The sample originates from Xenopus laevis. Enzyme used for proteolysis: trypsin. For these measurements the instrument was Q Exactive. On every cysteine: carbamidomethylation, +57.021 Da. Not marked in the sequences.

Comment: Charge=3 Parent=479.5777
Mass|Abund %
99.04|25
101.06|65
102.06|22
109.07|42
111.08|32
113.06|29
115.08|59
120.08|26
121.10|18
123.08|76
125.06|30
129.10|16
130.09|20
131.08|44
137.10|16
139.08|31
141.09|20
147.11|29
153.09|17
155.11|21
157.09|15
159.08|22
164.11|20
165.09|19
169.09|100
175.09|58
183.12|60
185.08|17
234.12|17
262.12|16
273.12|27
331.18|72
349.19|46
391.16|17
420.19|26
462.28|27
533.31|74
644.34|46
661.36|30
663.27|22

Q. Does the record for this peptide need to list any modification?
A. Yes, it carries oxidation on W11.

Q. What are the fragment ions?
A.
* 533.31 = y4
* 331.18 = y2-H2O
* 349.19 = y2
* 644.34 = y5-NH3
* 661.36 = y5
* 147.11 = y1
* 273.12 = b3
* 420.19 = b4
* 120.08 = immonium F
* 159.08 = b2
* 102.06 = immonium E
* 663.27 = b6
* 130.09 = y1-NH3
* 391.16 = internal NFE
* 129.10 = y1-H2O

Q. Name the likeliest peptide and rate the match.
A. {"ASNFENLQALW[Oxidation]K": 0.90}

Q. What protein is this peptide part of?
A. Vitellogenin-A2 (P18709), residues 342 to 353 (not unique: other genes encoding it, 1).

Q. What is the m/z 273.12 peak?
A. At m/z 273.12 the ion is b3, which denotes the first 3 residues (ASN), charge 1+.

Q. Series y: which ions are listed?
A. y1, y2, y4 and y5.

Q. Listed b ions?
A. b2, b3, b4 and b6.